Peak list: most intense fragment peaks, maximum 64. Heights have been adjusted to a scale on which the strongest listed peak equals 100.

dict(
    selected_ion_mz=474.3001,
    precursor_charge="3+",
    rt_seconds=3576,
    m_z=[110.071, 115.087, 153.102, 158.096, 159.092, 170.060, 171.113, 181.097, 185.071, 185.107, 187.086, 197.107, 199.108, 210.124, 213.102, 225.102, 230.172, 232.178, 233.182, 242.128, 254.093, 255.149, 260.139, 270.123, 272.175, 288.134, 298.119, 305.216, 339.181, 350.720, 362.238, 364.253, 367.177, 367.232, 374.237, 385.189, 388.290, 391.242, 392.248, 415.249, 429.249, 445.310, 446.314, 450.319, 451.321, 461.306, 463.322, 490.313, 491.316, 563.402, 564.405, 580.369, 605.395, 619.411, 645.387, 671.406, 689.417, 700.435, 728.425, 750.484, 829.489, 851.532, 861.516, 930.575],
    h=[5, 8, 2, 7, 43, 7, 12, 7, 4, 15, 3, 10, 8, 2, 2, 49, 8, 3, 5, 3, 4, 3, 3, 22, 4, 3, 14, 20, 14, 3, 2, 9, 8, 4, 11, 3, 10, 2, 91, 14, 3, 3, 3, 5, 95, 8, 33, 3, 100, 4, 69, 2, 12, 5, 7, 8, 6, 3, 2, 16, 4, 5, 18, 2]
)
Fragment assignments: 153.10 -> internal PT[Dehydrated]-CO, 159.09 -> W immonium, 181.10 -> internal PT[Dehydrated], 242.13 -> internal T[Dehydrated]W-CO, 270.12 -> internal T[Dehydrated]W, 305.22 -> whole tag, 364.25 -> a1+, 367.18 -> internal PT[Dehydrated]W, 367.23 -> y3-NH3++, 392.25 -> b1+, 451.32 -> y1+, 463.32 -> a2+, 491.32 -> b2+, 564.41 -> y2+, 671.41 -> b4+, 750.48 -> y3+, 930.58 -> y5+
Proposed sequence: [TMTpro]-SVPT[Dehydrated]WLK[TMTpro] (moderate, 70%)
Neutral mass: 1419.878 Da

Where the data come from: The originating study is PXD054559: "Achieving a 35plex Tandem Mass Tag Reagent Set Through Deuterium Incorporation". The sample was sourced from Homo sapiens. The protease here was trypsin. The spectra were recorded with HCD fragmentation.